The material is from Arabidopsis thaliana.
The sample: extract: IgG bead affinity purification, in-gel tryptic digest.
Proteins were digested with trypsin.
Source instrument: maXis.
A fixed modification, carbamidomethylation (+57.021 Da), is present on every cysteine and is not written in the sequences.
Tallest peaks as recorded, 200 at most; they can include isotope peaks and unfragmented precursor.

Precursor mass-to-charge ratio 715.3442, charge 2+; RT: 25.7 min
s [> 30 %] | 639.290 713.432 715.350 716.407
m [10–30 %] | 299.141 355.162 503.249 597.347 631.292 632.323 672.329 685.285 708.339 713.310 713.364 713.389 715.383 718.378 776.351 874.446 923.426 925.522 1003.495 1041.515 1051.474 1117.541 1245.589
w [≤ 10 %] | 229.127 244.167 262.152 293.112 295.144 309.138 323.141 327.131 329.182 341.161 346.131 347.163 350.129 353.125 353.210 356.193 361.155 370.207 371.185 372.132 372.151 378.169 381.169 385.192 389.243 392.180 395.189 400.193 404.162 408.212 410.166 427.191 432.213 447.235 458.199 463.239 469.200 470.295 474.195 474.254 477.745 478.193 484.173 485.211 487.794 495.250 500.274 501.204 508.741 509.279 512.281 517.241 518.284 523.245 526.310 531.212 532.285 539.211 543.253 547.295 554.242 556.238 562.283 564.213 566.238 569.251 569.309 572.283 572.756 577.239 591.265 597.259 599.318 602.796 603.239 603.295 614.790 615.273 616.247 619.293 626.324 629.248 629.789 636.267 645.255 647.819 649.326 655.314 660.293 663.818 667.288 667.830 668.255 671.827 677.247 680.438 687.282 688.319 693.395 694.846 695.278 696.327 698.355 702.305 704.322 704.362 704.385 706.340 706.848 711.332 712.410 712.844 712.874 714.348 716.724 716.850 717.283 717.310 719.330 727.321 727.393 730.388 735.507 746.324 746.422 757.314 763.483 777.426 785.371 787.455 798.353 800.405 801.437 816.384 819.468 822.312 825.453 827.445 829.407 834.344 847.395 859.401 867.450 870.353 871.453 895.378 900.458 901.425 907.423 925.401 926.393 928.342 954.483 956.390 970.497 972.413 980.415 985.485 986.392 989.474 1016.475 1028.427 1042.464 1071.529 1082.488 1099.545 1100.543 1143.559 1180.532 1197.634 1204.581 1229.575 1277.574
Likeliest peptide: SPQNEEINEEIK - 99%
Modifications: none; Calculated mass: 1428.6733 Da; Mass error: +0.4 ppm; Bond coverage: 9 of 11; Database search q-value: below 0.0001; Neutral mass: 1428.674 Da; Residues the ladder does not order: E10-K12
Assigned peaks: 874.446 -> y7, 632.323 -> y5, 1117.541 -> y9, 1003.495 -> y8, 1245.589 -> y10, 685.285 -> b6, 518.284 -> y4, 668.255 -> b6-NH3, 614.790 -> y10-NH3^2+, 389.243 -> y3, 1099.545 -> y9-H2O, 671.827 -> y11^2+, 427.191 -> b4, 295.144 -> b3-H2O, 1100.543 -> y9-H2O 13C, 985.485 -> y8-H2O, 556.238 -> b5, 500.274 -> y4-H2O, 798.353 -> b7, 706.340 -> precursor-H2O^2+, 539.211 -> b5-NH3, 727.393 -> y6-H2O, 895.378 -> b8-NH3, 410.166 -> b4-NH3